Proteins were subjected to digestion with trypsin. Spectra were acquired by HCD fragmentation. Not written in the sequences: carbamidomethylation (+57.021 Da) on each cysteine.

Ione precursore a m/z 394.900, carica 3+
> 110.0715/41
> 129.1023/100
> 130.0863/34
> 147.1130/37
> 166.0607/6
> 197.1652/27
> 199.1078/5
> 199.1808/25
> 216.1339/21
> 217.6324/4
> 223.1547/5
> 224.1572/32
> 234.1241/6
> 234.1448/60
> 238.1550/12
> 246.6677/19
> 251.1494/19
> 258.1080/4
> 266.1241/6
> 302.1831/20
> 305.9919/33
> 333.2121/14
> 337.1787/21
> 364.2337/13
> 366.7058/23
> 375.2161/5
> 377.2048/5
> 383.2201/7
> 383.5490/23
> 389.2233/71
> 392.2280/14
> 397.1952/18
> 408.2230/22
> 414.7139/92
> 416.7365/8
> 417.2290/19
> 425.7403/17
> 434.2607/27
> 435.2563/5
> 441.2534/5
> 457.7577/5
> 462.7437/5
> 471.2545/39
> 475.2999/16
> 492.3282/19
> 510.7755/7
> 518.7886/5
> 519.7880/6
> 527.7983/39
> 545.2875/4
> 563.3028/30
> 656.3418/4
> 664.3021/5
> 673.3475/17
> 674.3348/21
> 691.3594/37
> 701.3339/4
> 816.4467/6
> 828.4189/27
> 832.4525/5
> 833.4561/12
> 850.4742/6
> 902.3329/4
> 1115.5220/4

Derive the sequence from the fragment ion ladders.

The precursor m/z of 394.900 at charge 3+ translates to a neutral mass of 1181.678 Da.

y ions: C-terminus first, starting mass water plus a proton (19.018):
y1 147.1130: +128.0952 = K
y2 234.1448: +87.0318 = S
y3 333.2121: +99.0673 = V
y4 434.2607: +101.0486 = T
y5 563.3028: +129.0421 = E
y6 691.3594: +128.0566 = Q
y7 828.4189: +137.0595 = H
Spacing between the final y ion and MH+: 354.27 = a gap, not read here

b ladder from the N-terminus, baseline proton = 1.007:
b? 492.3282: +491.3209 = a gap, not read here
b? 850.4742: +358.1460 = a gap, not read here
Beyond the last b ion, up to the whole peptide (MH+, less water): 314.20 = a gap, not read here

That gives <354.27>HQETVSK; these steps do not settle the rest.

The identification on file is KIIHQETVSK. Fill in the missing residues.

354.27 = KII (calculated 354.263)
The whole peptide comes to 1181.677 Da, against 1181.678 measured.

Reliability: very strong
Peak annotations:
110.0715  immonium H
129.1023  y1-H2O
130.0863  y1-NH3
147.1130  y1
216.1339  y2-H2O
217.6324  y4 2+
223.1547  int. IH-CO
234.1448  y2
238.1550  b4-NH3 2+
246.6677  b4 2+
251.1494  int. IH
258.1080  int. QE
266.1241  int. HQ
302.1831  b5-NH3 2+
333.2121  y3
337.1787  y6-H2O 2+
364.2337  int. IIH
366.7058  b6-NH3 2+
375.2161  b6 2+
389.2233  prec-NH3 3+
414.7139  y7 2+
416.7365  b7-H2O 2+
417.2290  y4-NH3
425.7403  b7 2+
434.2607  y4
462.7437  y8-NH3 2+
471.2545  y8 2+
475.2999  b4-NH3
492.3282  b4
518.7886  b9 2+
527.7983  y9 2+
545.2875  y5-H2O
563.3028  y5
673.3475  y6-H2O
674.3348  y6-NH3
691.3594  y6
828.4189  y7
833.4561  b7-NH3
850.4742  b7